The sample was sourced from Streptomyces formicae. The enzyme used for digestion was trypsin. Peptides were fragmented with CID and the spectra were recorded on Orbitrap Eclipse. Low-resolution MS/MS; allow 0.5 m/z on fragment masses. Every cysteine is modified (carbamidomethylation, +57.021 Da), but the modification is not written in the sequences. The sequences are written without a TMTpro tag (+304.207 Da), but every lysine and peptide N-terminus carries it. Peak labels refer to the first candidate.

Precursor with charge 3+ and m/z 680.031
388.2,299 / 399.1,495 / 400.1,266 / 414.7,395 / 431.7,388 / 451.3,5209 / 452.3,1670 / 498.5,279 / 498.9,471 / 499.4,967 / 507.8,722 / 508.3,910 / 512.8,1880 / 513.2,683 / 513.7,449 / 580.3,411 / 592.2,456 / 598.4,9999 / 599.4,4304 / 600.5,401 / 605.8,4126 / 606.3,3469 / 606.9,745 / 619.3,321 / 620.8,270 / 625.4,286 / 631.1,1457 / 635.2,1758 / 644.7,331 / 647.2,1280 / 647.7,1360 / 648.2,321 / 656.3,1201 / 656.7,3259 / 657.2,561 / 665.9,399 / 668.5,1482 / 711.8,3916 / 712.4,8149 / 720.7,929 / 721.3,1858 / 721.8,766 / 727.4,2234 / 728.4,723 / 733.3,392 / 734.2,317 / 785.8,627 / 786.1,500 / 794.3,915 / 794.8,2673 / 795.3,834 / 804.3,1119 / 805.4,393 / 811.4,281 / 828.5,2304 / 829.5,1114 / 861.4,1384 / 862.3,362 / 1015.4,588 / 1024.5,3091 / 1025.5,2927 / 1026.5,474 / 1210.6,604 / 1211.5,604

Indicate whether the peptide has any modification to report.
No, none to report.

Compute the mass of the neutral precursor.
It comes to 2037.071 Da, via (m/z − 1.00728) × 3.

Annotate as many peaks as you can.
414.7 -> y4++, 451.3 -> y1, 452.3 -> y1 M+1, 507.8 -> y5++, 512.8 -> b7++, 598.4 -> y2, 599.4 -> y2 M+1, 605.8 -> b8++, 656.7 -> b9++, 711.8 -> b10-H2O++, 721.3 -> b10++, 727.4 -> y3, 728.4 -> y3 M+1, 733.3 -> b4, 794.8 -> b11++, 804.3 -> b5, 805.4 -> b5 M+1, 828.5 -> y4, 829.5 -> y4 M+1, 861.4 -> b6, 862.3 -> b6 M+1, 1024.5 -> b7, 1210.6 -> b8

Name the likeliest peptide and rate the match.
EEGLAGYWTEFK, probability 0.99

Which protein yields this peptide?
Xylose transport system permease protein XylH (KY5_6185, A0A291QIC6), residues 36 to 47.

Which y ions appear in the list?
y1, y2, y3, y4 and y5.

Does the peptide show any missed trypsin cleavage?
No.

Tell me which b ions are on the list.
b4, b5, b6, b7, b8, b9, b10 and b11.